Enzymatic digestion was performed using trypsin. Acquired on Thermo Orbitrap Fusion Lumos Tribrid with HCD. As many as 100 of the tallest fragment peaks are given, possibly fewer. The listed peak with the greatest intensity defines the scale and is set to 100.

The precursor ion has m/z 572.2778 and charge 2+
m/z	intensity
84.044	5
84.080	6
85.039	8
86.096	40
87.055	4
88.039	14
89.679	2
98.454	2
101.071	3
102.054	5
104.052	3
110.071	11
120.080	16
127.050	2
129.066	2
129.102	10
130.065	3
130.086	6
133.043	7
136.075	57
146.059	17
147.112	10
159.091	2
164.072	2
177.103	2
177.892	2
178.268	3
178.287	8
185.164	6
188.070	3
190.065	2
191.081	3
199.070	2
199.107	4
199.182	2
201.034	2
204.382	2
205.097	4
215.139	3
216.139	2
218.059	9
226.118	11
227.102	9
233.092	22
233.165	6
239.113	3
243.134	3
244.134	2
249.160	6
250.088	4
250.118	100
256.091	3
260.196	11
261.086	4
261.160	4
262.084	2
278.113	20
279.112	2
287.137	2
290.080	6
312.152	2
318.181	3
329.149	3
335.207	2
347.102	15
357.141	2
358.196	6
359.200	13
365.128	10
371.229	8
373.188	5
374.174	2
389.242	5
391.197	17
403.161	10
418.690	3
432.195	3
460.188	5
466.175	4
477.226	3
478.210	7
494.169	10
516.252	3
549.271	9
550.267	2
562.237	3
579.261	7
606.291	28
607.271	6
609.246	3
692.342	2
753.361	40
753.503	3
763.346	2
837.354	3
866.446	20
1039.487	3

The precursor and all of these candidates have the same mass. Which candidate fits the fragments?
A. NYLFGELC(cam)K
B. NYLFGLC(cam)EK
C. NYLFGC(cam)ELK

Answer: C
Match counts for b and y ions: 7 for A, 7 for B and 9 for C.

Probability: 99%
Labelled peaks: 84.04 imm. E-H2O; 84.08 imm. K-NH3; 86.10 imm. L/I; 87.06 a1; 102.05 imm. E; 120.08 imm. F; 129.10 y1-H2O; 130.09 y1-NH3; 133.04 imm. C(cam); 136.08 imm. Y; 147.11 y1; 177.10 FG-CO internal; 190.07 GC(cam)-CO internal; 205.10 FG internal; 215.14 EL-CO internal; 218.06 GC(cam) internal; 233.17 LF-CO internal; 243.13 EL internal; 250.12 a2; 260.20 y2; 261.09 b2-NH3; 261.16 LF internal; 262.08 C(cam)E-CO internal; 278.11 b2; 290.08 C(cam)E internal; 318.18 LFG internal; 347.10 GC(cam)E internal; 365.13 FGC(cam) internal; 371.23 y3-H2O; 373.19 b3-H2O; 374.17 b3-NH3; 389.24 y3; 391.20 b3; 403.16 C(cam)EL internal; 460.19 GC(cam)EL internal; 478.21 LFGC(cam) internal; 494.17 FGC(cam)E internal; 549.27 y4; 606.29 y5; 753.36 y6; 866.45 y7